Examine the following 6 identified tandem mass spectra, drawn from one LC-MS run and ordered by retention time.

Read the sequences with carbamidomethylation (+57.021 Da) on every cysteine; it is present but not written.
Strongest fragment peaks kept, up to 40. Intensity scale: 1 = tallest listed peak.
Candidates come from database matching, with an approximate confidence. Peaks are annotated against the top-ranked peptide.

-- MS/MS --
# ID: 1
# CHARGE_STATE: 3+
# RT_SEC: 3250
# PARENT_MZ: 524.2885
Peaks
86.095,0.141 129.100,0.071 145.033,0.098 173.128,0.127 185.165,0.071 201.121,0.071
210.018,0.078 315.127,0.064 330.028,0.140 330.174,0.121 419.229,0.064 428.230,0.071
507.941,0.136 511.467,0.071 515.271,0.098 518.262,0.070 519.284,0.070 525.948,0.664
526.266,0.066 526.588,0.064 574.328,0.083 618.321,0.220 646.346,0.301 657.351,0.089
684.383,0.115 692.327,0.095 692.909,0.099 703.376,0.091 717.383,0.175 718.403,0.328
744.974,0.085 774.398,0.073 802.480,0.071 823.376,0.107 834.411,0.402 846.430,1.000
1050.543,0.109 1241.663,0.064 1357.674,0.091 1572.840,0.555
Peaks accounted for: 646.346 y6, 774.398 y7, 692.909 y12 2+, 315.127 b3, 201.121 y2-NH3, 684.383 y12-NH3 2+, 86.095 immonium L/I
Top hit: DAQIKQLQNSLNAK
Probability correct: 0.90
Alternative assignments: none
Bond coverage: 4 of 13
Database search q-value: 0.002

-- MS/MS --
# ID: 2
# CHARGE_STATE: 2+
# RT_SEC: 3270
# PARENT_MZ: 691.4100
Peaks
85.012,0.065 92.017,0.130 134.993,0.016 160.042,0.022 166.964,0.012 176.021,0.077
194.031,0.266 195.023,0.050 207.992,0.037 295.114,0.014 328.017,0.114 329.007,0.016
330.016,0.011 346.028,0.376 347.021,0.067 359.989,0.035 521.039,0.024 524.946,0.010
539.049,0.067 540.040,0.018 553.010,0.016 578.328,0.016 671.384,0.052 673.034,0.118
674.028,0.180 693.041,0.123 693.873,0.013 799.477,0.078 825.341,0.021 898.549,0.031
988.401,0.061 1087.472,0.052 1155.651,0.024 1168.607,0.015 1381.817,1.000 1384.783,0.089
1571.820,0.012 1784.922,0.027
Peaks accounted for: 671.384 y6, 799.477 y7, 898.549 y8, 1155.651 y10, 578.328 y10 2+, 1381.817 p
Top hit: LLEQVKGQLPTR
Probability correct: 0.90
Alternative assignments: none
Bond coverage: 4 of 11
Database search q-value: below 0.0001

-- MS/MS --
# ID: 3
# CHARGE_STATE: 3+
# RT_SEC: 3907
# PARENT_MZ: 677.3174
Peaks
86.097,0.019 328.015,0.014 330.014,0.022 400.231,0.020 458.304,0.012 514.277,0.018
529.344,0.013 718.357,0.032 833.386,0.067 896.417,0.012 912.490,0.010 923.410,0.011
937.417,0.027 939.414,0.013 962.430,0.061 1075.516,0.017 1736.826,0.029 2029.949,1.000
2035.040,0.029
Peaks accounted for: 400.231 y4, 514.277 y5, 718.357 y7, 833.386 y8, 962.430 y9, 1075.516 y10, 937.417 b8-H2O, 86.097 immonium L/I
Top hit: (-17.03)-QYNDSVKHIEDGFNPGAR
Probability correct: 0.90
Alternative assignments: none
Bond coverage: 6 of 17
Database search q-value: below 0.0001

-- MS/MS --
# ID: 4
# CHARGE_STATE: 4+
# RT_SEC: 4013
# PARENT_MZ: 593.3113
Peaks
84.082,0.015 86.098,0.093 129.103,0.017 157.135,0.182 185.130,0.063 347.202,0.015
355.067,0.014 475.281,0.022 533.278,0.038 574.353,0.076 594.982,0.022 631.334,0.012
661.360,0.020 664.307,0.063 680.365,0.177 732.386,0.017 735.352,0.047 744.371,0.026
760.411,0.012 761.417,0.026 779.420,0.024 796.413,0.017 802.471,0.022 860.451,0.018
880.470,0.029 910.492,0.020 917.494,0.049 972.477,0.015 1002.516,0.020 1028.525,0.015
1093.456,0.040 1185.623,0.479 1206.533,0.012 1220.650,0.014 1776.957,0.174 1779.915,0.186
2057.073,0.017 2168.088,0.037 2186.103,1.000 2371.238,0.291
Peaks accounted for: 680.365 y6, 779.420 y7, 880.470 y8, 533.278 y10 2+, 2057.073 y19, 2186.103 y20, 185.130 b2, 796.413 b15 2+, 129.103 y1-H2O, 761.417 y7-H2O, 2168.088 y20-H2O, 157.135 a2, 1185.623 p 2+, 84.082 immonium K-NH3, 86.098 immonium L/I
Top hit: AIESDGFKSLKEGQTVSFVAEK
Probability correct: 0.90
Alternative assignments: none
Bond coverage: 6 of 21
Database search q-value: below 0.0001

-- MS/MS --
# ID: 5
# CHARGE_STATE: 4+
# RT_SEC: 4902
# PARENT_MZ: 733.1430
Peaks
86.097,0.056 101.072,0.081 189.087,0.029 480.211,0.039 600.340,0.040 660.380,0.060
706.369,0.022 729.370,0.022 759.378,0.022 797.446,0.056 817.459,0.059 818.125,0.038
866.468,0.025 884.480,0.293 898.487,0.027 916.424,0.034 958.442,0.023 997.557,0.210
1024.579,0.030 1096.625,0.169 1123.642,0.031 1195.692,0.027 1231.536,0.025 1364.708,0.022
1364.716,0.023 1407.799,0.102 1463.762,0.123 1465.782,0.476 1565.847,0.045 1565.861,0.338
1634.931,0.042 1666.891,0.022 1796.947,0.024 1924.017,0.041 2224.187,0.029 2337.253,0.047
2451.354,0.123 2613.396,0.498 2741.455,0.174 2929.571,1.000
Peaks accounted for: 660.380 y5, 797.446 y6, 884.480 y7, 997.557 y8, 1096.625 y9, 1195.692 y10, 1565.847 y14, 1666.891 y15, 898.487 y16 2+, 1924.017 y17, 2224.187 y20, 2337.253 y21, 817.459 y22 3+, 2613.396 y23, 2741.455 y24, 189.087 b2, 480.211 b4, 706.369 b6, 1364.708 b12, 866.468 y7-H2O, 1364.716 y12-NH3, 86.097 immonium L/I, 101.072 immonium Q
Top hit: TSQYLLATQKETPSDAVVISHQLMLR
Probability correct: 0.99
Alternative assignments: none
Bond coverage: 15 of 25
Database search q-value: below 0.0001

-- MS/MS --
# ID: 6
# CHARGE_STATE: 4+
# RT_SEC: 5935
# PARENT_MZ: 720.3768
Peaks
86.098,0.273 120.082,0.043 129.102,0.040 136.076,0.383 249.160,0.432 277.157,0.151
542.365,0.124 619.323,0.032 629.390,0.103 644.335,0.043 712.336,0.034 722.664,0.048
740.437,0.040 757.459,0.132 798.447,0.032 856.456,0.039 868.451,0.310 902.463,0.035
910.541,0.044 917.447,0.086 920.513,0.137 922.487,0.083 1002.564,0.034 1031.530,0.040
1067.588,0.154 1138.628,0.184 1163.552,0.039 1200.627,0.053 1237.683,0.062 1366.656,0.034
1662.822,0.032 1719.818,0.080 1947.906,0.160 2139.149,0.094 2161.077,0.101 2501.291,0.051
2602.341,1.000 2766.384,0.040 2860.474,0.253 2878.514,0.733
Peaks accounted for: 542.365 y5, 629.390 y6, 757.459 y7, 920.513 y8, 1067.588 y9, 1138.628 y10, 1237.683 y11, 2139.149 y19, 1200.627 y21 2+, 2501.291 y22, 2602.341 y23, 922.487 y24 3+, 277.157 b2, 129.102 y1-H2O, 740.437 y7-NH3, 249.160 a2, 86.098 immonium L/I, 120.082 immonium F, 136.076 immonium Y
Top hit: LYTTNFSESELKDLVAFYQSPLGKK
Probability correct: 0.99
Alternative assignments: none
Bond coverage: 12 of 24
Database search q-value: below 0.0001

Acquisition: Source organism: Pseudomonas fluorescens. Sample conditions: material: cells; medium: BHI broth; time: 24 h growth; extract: whole-cell lysate, tryptic digest. Proteins were cut into peptides with trypsin. Data acquired on TripleTOF 6600.